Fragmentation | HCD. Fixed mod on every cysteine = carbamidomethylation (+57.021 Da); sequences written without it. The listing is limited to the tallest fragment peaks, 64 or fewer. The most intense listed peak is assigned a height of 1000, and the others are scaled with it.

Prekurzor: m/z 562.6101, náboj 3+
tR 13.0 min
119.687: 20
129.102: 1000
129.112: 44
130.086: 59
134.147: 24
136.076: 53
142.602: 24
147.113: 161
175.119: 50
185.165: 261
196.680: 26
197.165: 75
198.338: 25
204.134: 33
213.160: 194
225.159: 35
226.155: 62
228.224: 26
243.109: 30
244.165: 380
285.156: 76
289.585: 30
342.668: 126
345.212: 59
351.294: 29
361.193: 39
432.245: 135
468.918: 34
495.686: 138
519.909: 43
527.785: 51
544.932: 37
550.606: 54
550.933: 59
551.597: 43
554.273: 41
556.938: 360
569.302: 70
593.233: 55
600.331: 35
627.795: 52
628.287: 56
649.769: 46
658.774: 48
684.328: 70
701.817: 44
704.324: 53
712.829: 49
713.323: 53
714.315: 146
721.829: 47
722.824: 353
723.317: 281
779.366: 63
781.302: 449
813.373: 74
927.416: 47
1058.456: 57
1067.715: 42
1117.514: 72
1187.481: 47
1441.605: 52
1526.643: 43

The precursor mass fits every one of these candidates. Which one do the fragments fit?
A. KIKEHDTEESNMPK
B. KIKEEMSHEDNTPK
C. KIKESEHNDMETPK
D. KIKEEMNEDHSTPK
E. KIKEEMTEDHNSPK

D, namely KIKEEMNEDHSTPK. In terms of matched b and y ions, the counts are 7 for A, 10 for B, 8 for C, 18 for D and 9 for E.

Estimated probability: 99%
Ion assignments:
129.102 y1-H2O
244.165 y2
556.938 prec-NH3^3
722.824 y12^2
147.113 y1
714.315 y12-NH3^2
432.245 y4
342.668 y6^2
285.156 y5^2
813.373 y7
1117.514 b9
569.302 y5
684.328 y6
779.366 y13^2
226.155 y2-H2O
130.086 y1-NH3
345.212 y3
1058.456 y9
713.323 b12-NH3^2
627.795 b10^2
712.829 b12-H2O^2
658.774 y11^2
721.829 b12^2
927.416 y8
1187.481 y10
649.769 y11-H2O^2
519.909 y13^3
225.159 b2-NH3